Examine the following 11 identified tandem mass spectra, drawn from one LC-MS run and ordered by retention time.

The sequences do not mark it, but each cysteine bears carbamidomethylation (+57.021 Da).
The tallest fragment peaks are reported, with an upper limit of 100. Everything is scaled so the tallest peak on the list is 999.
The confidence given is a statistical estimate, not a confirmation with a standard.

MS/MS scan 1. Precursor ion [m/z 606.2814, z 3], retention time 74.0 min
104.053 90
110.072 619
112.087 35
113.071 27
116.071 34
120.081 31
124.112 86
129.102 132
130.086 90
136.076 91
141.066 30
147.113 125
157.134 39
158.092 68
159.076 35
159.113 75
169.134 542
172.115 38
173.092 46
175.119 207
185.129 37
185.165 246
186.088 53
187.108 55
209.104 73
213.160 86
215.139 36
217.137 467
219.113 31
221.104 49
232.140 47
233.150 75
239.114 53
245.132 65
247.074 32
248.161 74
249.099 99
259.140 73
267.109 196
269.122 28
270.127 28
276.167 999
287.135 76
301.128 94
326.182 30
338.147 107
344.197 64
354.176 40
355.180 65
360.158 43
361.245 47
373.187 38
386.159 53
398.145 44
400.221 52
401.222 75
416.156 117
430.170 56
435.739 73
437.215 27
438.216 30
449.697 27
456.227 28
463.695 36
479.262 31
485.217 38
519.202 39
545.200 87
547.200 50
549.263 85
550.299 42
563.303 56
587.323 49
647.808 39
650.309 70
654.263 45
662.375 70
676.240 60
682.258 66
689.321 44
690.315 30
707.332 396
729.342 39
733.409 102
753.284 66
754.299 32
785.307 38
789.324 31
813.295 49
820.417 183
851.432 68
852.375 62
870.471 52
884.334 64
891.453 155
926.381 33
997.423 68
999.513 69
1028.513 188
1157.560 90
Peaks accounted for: 175.12 y1 +R | 276.17 y2 +T | 549.26 y5 +GTD | 650.31 y6 +T | 707.33 y7 +G | 820.42 y8 +I | 891.45 y9 +A | 1028.51 y10 +H | 1157.56 y11 +E | 647.81 y12++ +H | 729.34 y13++ +Y | 852.38 y15++ +MD | 245.13 b2 +IM | 360.16 b3 +D | 789.32 b6 +YHE | 926.38 b7 +H | 463.70 b7++ | 997.42 b8 +A | 158.09 y1-NH3 | 259.14 y2-NH3 | 373.19 y3-H2O | 689.32 y7-H2O | 386.16 b6-H2O++ | 217.14 a2 | 141.07 internal GT-H2O | 157.13 internal AI-CO | 159.08 internal GT | 185.13 internal AI | 209.10 internal HA | 239.11 internal HE-CO | 247.07 internal MD | 249.10 internal HE-H2O | 267.11 internal HE | 301.13 internal YH | 338.15 internal EHA | 416.16 internal DYH | 430.17 internal YHE | 545.20 internal DYHE | 547.20 internal MDYH | 104.05 imm M | 110.07 imm H | 112.09 imm R-NH3 | 136.08 imm Y
Putative peptide: IMDYHEHAIGTGTDTR (confidence 0.99)
Modifications: none
Another precursor seems to contribute: VIEHAVSDLTK [z=2] - 147.11 y1 | 213.16 b2 | 248.16 y2 | 361.25 y3 | 479.26 b4 | 550.30 b5 | 563.30 y5 | 662.38 y6 | 733.41 y7 | 851.43 b8 | 870.47 y8 | 999.51 y9

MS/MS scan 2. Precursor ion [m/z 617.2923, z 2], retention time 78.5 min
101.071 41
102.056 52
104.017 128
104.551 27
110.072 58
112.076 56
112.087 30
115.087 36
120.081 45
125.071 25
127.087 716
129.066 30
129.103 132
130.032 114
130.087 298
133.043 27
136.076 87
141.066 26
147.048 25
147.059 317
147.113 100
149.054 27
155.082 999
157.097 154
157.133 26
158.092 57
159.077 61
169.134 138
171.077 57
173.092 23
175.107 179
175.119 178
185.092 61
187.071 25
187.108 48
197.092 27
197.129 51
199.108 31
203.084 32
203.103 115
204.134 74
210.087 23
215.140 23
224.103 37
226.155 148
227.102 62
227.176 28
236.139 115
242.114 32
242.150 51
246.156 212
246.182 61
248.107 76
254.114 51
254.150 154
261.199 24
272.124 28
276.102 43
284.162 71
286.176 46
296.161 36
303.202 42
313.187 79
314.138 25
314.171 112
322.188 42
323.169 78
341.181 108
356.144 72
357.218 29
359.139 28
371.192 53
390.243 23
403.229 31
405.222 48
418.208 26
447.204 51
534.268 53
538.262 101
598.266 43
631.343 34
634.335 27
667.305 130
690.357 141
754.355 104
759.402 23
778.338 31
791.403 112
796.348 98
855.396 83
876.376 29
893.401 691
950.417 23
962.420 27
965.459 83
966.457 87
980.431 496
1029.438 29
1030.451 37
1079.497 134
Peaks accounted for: 175.12 y1 +R | 246.16 y2 +A | 538.26 y4 +YE | 667.31 y5 +E | 796.35 y6 +E | 893.40 y7 +P | 447.20 y7++ | 980.43 y8 +S | 1079.50 y9 +V | 155.08 b2 +GP | 254.15 b3 +V | 341.18 b4 +S | 158.09 y1-NH3 | 778.34 y6-H2O | 876.38 y7-NH3 | 962.42 y8-H2O | 236.14 b3-H2O | 323.17 b4-H2O | 127.09 a2 | 226.16 a3 | 313.19 a4 | 157.10 internal SP-CO | 169.13 internal PV-CO | 185.09 internal SP | 187.11 internal VS | 197.13 internal PV | 199.11 internal PE-CO | 227.10 internal PE | 284.16 internal PVS | 314.14 internal SPE | 356.14 internal PEE | 102.06 imm E | 112.09 imm R-NH3 | 136.08 imm Y
Putative peptide: GPVSPEEYEAR (confidence 0.99)
Modifications: none

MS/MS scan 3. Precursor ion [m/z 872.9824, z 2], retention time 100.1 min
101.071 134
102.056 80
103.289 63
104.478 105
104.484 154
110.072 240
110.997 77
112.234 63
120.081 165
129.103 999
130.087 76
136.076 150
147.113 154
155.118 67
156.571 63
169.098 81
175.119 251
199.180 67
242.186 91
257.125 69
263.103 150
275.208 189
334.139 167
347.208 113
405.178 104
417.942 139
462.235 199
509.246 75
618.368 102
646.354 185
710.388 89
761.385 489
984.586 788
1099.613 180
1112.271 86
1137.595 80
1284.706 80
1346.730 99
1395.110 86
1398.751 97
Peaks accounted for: 147.11 y1 +K | 275.21 y2 +K | 984.59 y9 | 1099.61 y10 +D | 1398.75 y13 +DAL | 347.21 b3 +KAF | 462.24 b4 +D | 646.35 b6 +AL | 761.39 b7 +D | 129.10 y1-H2O | 130.09 y1-NH3 | 334.14 internal AFD | 405.18 internal AFDA | 101.07 imm Q | 120.08 imm F
Putative peptide: KAFDALDPATQQALKK (confidence 0.90)
Modifications: none

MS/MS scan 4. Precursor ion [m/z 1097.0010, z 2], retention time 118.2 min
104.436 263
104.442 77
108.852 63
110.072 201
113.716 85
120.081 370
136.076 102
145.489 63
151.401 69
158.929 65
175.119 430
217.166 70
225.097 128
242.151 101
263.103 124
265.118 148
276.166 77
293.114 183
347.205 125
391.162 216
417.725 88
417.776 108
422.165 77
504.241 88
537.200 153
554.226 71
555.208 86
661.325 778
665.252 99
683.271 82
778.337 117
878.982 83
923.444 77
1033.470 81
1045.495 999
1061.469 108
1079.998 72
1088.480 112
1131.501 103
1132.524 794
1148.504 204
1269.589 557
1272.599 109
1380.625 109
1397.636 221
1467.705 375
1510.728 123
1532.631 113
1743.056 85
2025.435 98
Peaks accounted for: 175.12 y1 +R | 276.17 y2 +T | 347.21 y3 +A | 661.33 y6 +GQE | 1045.50 y10 | 1132.52 y11 +S | 1269.59 y12 +H | 1397.64 y13 +Q | 1510.73 y14 +L | 293.11 b2 +EY | 555.21 b4 +FD | 683.27 b5 +Q | 1061.47 b8 +LQH | 1148.50 b9 +S | 1380.63 y13-NH3 | 422.17 b3-H2O | 537.20 b4-H2O | 665.25 b5-H2O | 778.34 b6-H2O | 265.12 a2 | 1033.47 a8 | 1088.48 precursor-NH3++ | 225.10 internal HS | 242.15 internal QL | 263.10 internal FD | 391.16 internal FDQ | 554.23 internal YFDQ | 110.07 imm H | 120.08 imm F | 136.08 imm Y
Putative peptide: EYFDQLQHSPATDGQEATR (confidence 0.99)
Modifications: none

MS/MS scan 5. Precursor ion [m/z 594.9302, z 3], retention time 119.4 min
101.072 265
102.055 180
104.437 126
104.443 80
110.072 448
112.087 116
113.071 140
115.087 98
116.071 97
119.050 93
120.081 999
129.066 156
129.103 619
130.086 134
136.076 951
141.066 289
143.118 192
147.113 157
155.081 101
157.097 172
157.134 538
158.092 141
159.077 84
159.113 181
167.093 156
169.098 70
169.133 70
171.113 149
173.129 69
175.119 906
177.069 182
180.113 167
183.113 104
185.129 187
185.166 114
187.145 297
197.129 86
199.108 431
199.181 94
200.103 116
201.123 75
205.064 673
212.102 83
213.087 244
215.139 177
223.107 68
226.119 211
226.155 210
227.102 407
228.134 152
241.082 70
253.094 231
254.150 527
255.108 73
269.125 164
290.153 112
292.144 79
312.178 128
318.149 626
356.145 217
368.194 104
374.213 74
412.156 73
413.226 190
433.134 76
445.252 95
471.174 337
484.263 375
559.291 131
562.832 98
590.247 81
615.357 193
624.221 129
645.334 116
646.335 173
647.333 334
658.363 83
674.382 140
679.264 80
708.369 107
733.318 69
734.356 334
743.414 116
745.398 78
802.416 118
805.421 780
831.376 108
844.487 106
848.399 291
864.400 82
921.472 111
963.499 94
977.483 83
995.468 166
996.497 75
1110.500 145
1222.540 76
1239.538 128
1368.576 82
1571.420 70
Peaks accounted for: 175.12 y1 +R | 312.18 y2 +H | 413.23 y3 +T | 484.26 y4 +A | 647.33 y5 +Y | 734.36 y6 +S | 848.40 y7 +N | 995.47 y8 +F | 1110.50 y9 +D | 1239.54 y10 +E | 1368.58 y11 +E | 733.32 y12++ +P | 205.06 b2 +M[Oxidation]G | 318.15 b3 +L | 158.09 y1-NH3 | 831.38 y7-NH3 | 141.07 b2-CH4SO | 254.15 b3-CH4SO | 177.07 a2 | 290.15 a3 | 356.15 internal PEE | 471.17 internal PEED | 102.06 imm E | 110.07 imm H | 112.09 imm R-NH3 | 120.08 imm F | 136.08 imm Y
Putative peptide: M[Oxidation]GLPEEDFNSYATHR (confidence 0.99)
Modifications: oxidation on M1

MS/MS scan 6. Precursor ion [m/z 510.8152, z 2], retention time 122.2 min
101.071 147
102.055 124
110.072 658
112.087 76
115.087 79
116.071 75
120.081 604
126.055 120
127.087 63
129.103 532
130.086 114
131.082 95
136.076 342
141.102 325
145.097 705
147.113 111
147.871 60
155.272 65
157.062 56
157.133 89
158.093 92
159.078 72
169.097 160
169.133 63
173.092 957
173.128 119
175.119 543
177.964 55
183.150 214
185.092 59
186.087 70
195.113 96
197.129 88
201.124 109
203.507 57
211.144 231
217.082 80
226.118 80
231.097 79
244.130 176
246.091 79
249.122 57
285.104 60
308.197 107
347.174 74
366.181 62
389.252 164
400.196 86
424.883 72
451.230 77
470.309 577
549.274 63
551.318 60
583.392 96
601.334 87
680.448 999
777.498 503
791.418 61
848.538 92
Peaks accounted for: 175.12 y1 +R | 470.31 y4 +PVV | 583.39 y5 +L | 680.45 y6 +P | 777.50 y7 +P | 389.25 y7++ | 848.54 y8 +A | 173.09 b2 +TA | 244.13 b3 +A | 551.32 b6 +PPL | 158.09 y1-NH3 | 226.12 b3-H2O | 145.10 a2 | 141.10 internal AP-CO | 169.10 internal AP | 169.13 internal PV-CO | 183.15 internal PL-CO | 195.11 internal PP | 197.13 internal PV | 211.14 internal PL | 308.20 internal PPL | 112.09 imm R-NH3
Putative peptide: TAAPPLPVVR (confidence 0.99)
Modifications: none

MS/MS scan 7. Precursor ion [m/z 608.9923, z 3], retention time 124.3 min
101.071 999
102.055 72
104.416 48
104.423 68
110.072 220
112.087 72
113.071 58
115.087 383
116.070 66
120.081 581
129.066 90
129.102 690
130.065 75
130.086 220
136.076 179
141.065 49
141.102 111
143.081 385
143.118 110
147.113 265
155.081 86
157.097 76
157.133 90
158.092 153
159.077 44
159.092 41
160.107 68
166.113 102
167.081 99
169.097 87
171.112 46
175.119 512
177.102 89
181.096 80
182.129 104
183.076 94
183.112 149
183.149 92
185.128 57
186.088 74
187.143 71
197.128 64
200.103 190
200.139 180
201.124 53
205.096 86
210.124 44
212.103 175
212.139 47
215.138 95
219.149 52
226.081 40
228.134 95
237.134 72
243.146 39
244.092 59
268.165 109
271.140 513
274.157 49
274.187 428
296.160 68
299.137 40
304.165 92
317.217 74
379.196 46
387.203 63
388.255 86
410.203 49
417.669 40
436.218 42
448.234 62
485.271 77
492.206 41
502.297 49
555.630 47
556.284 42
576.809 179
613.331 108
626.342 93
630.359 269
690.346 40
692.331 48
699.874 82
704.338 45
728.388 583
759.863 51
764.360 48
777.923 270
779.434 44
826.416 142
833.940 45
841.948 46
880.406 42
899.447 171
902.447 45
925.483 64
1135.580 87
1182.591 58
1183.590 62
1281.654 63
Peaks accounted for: 175.12 y1 +R | 274.19 y2 +V | 502.30 y4 +VE | 630.36 y5 +Q | 576.81 y10++ | 626.34 y11++ +V | 699.87 y12++ +F | 728.39 y13++ +G | 777.92 y14++ +V | 841.95 y15++ +Q | 143.08 b2 +AA | 271.14 b3 +Q | 158.09 y1-NH3 | 485.27 y4-NH3 | 613.33 y5-NH3 | 1135.58 y10-NH3 | 410.20 b5-NH3 | 556.28 b6-H2O | 115.09 a2 | 243.15 a3 | 304.17 internal VGF | 101.07 imm Q | 102.06 imm E | 112.09 imm R-NH3 | 120.08 imm F
Putative peptide: AAQVGFVPRPGDQVEVR (confidence 0.99)
Modifications: none

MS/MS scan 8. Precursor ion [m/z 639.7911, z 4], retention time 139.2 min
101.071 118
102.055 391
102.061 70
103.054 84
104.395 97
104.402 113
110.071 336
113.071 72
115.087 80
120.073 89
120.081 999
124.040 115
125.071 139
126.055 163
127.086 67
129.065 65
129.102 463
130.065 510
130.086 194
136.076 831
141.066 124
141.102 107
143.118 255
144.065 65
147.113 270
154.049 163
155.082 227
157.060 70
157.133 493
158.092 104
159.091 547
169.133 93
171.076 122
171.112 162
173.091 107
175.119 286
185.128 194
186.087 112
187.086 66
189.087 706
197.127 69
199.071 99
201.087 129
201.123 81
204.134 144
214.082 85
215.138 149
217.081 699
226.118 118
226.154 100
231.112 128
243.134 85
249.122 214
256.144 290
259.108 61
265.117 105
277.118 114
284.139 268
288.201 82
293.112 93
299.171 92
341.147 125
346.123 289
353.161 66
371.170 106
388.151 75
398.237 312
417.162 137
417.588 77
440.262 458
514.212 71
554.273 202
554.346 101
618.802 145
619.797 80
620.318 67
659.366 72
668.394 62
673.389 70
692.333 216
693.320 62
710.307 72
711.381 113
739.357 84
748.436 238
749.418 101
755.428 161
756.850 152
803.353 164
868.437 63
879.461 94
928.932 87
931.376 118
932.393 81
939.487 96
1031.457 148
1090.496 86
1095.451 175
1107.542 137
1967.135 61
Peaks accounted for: 147.11 y1 +K | 398.24 y4 +PGP | 554.35 y5 +R | 879.46 y8 +MGH | 1107.54 y11 +GGN | 554.27 y11++ | 618.80 y12++ +E | 692.33 y13++ +F | 756.85 y14++ +E | 928.93 y18++ | 217.08 b2 +SE | 346.12 b3 +E | 417.16 b4 +A | 514.21 b5 +P | 931.38 b9 | 129.10 y1-H2O | 130.09 y1-NH3 | 199.07 b2-H2O | 189.09 a2 | 353.16 internal PWS-H2O | 371.17 internal PWS | 102.06 imm E | 110.07 imm H | 120.08 imm F | 159.09 imm W
Putative peptide: SEEAPWSSGLEFEGGNMGHRPGPK (confidence 0.90)
Modifications: none
Another precursor seems to contribute: KPLETVSPQDLGVDPAPR [z=3] - 175.12 y1 | 226.15 b2 | 440.26 y4 | 668.39 b6 | 711.38 y7 | 755.43 b7 | 939.49 y9

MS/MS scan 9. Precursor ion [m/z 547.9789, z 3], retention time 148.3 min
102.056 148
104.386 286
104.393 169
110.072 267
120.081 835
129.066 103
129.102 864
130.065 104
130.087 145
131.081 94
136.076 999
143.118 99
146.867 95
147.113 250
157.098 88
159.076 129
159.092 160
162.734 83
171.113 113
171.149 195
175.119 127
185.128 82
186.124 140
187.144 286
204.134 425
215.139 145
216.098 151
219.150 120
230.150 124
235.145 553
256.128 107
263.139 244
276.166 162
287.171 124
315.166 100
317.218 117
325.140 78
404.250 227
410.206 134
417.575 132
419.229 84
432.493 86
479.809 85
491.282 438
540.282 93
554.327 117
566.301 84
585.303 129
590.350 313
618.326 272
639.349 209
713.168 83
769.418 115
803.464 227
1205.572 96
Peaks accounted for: 147.11 y1 +K | 204.13 y2 +G | 317.22 y3 +L | 404.25 y4 +S | 491.28 y5 +S | 590.35 y6 +V | 803.46 y9 +GGV | 230.15 b2 +TK | 639.35 b5 +YVF | 129.10 y1-H2O | 130.09 y1-NH3 | 186.12 y2-H2O | 216.10 internal TGG | 315.17 internal VTGG | 410.21 internal YVF | 120.08 imm F | 136.08 imm Y
Putative peptide: TKYVFVTGGVVSSLGK (confidence 0.98)
Modifications: none

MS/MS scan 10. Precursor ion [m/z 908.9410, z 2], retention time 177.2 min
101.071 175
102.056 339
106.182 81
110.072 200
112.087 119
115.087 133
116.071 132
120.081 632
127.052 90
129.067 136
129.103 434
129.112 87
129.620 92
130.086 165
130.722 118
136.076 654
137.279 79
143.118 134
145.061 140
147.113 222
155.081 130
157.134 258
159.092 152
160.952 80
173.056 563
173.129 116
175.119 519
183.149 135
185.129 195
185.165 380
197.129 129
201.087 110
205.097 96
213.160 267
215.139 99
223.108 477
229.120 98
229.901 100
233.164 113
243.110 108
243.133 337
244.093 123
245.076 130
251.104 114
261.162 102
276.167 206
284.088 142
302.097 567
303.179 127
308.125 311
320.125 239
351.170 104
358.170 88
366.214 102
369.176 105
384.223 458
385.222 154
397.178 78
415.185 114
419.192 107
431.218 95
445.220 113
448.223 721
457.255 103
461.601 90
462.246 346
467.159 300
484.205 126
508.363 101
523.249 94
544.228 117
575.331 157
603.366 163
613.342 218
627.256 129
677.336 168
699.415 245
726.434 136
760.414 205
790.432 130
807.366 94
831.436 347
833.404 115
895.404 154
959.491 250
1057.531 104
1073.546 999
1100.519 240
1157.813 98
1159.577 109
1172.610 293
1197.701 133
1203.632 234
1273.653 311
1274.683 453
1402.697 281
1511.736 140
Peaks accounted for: 175.12 y1 +R | 276.17 y2 +T | 462.25 y3 +W | 575.33 y4 +L | 760.41 y6 +NA | 831.44 y7 +A | 959.49 y8 +Q | 1073.55 y9 +N | 1172.61 y10 +V | 1273.65 y11 +T | 1402.70 y12 +E | 173.06 b2 +GD | 302.10 b3 +E | 415.19 b4 +L | 544.23 b5 +E | 445.22 y3-NH3 | 284.09 b3-H2O | 397.18 b4-H2O | 627.26 b6-H2O | 145.06 a2 | 101.07 imm Q | 102.06 imm E | 112.09 imm R-NH3 | 129.11 imm R | 159.09 imm W
Putative peptide: GDELETVNQANALWTR (confidence 0.99)
Modifications: none

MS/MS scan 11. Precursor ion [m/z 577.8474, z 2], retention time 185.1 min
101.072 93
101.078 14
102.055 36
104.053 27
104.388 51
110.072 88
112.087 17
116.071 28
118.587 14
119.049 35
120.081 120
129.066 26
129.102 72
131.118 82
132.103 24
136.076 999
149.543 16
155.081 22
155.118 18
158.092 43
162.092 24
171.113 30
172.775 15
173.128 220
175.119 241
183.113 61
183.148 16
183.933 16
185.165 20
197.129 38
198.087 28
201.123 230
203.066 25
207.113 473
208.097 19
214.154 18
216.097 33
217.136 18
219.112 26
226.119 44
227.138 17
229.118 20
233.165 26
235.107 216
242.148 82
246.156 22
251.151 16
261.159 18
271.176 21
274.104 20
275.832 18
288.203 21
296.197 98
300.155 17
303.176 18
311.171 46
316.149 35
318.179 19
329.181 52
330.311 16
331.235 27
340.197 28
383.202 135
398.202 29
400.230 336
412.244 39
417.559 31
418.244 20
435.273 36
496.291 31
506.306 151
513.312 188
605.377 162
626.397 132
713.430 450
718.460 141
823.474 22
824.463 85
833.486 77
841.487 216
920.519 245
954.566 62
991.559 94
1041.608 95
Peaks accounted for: 175.12 y1 +R | 246.16 y2 +A | 303.18 y3 +G | 400.23 y4 +P | 513.31 y5 +L | 626.40 y6 +I | 713.43 y7 +S | 841.49 y8 +Q | 954.57 y9 +L | 1041.61 y10 +S | 201.12 b2 +IS | 158.09 y1-NH3 | 383.20 y4-NH3 | 496.29 y5-NH3 | 823.47 y8-H2O | 824.46 y8-NH3 | 412.24 y8-H2O++ | 183.11 b2-H2O | 296.20 b3-H2O | 173.13 a2 | 226.12 internal PGA | 311.17 internal SLQ-H2O | 329.18 internal SLQ | 101.07 imm Q | 112.09 imm R-NH3
Putative peptide: ISLQSILPGAR (confidence 0.99)
Modifications: none
Another precursor seems to contribute: YASDLVAFIR [z=2] - 235.11 b2 | 288.20 y2 | 435.27 y3 | 506.31 y4 | 605.38 y5 | 718.46 y6 | 833.49 y7 | 920.52 y8 | 991.56 y9

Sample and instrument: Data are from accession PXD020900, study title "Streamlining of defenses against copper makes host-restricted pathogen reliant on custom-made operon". The sample was prepared from Bordetella bronchiseptica. Experimental condition: material: cells; medium: Stainer-Scholte medium. Proteins were subjected to digestion with trypsin. Source instrument: Q Exactive.